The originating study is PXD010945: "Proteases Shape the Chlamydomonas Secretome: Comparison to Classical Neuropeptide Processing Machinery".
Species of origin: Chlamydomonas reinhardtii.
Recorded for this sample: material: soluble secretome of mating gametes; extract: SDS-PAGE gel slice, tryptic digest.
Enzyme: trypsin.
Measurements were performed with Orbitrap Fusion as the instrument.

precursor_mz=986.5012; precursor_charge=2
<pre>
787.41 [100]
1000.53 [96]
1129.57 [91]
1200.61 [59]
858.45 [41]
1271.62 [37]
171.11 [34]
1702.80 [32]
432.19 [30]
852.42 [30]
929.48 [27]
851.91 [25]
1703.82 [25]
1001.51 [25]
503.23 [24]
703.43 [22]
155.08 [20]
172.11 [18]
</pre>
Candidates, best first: {"VAVPGYNAAEAAAPLESWR": "almost certain, 99%"}
Mods: none | Chemical formula: C89H134N24O27 | Precursor mass error: +1.4 ppm | Intensity explained: 84% | Bonds covered: 9 of 18 | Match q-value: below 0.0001 | From protein: Uncharacterized protein (CHLRE_02g147500v5, A0A2K3E3N2) | Observed mass: 1970.988 Da | Residues the ladder does not order: V1-A2, P4-N7, P14-R19
Fragment assignments:
| m/z | ion |
|---|---|
| 155.08 | internal-PG |
| 171.11 | b2 |
| 432.19 | internal-PGYN |
| 503.23 | internal-PGYNA |
| 787.41 | y6 |
| 851.91 | y16++ |
| 858.45 | y7 |
| 929.48 | y8 |
| 1000.53 | y9 |
| 1129.57 | y10 |
| 1200.61 | y11 |
| 1271.62 | y12 |
| 1702.80 | y16 |